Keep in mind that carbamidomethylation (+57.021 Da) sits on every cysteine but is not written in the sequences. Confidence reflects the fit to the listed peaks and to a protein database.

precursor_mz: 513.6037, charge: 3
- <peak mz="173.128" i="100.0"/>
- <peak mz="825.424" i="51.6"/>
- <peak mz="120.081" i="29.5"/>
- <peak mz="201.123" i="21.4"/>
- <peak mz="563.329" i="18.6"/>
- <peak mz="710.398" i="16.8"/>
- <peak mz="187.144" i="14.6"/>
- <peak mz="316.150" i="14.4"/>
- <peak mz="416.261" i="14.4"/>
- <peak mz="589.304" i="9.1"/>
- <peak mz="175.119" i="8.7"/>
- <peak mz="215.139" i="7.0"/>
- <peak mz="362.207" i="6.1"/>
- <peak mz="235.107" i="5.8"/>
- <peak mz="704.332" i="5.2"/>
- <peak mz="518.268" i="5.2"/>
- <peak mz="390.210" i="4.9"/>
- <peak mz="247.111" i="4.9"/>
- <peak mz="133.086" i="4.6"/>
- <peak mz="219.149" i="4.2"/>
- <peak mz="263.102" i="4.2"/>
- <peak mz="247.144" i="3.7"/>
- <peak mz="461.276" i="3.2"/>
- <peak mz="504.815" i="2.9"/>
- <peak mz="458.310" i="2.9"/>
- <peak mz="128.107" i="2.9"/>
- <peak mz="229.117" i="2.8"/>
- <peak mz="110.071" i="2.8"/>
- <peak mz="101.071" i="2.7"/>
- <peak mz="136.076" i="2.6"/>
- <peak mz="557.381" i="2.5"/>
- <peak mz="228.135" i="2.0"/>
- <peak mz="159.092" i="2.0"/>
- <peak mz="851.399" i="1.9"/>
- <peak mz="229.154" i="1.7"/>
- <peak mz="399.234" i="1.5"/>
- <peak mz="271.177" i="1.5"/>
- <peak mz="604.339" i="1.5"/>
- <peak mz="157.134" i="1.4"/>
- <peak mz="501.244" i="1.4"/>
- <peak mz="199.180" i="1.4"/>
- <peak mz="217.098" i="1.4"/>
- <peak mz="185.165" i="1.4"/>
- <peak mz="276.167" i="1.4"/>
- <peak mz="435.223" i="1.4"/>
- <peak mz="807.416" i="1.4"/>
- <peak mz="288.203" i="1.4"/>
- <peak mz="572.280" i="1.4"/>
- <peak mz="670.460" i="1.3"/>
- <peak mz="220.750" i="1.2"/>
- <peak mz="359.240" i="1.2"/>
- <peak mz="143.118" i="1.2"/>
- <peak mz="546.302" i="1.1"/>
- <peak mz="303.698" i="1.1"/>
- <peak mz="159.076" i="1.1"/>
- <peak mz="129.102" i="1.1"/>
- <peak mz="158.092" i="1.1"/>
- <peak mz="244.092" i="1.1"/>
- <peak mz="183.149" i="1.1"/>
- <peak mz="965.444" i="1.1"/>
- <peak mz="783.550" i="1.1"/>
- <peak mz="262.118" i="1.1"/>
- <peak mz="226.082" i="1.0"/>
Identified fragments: {"101.071": "imm Q", "120.081": "imm F", "158.092": "y1-NH3", "175.119": "y1", "187.144": "a2", "215.139": "b2", "276.167": "y2", "362.207": "b3", "390.210": "y3", "461.276": "b4", "501.244": "y4-NH3", "518.268": "y4", "572.280": "y5-NH3", "589.304": "y5", "704.332": "y6", "851.399": "y7", "965.444": "y8"}
Top hit: TLFVINFDAQNTR
Posterior probability: 0.99
Lower-ranked matches: none in contention
Modifications: none | Theoretical neutral mass: 1537.7889 Da | Error: +0.2 ppm | Bond coverage: 11 of 12 | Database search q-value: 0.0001 | Neutral mass: 1537.789 Da

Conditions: Species of origin: Arabidopsis thaliana. Experimental condition: material: anthers; time: flower stage 12-15; genotype: wild type; extract: anti-FLAG immunoprecipitation. Protein cleavage by trypsin. Spectra were recorded on LTQ using HCD fragmentation.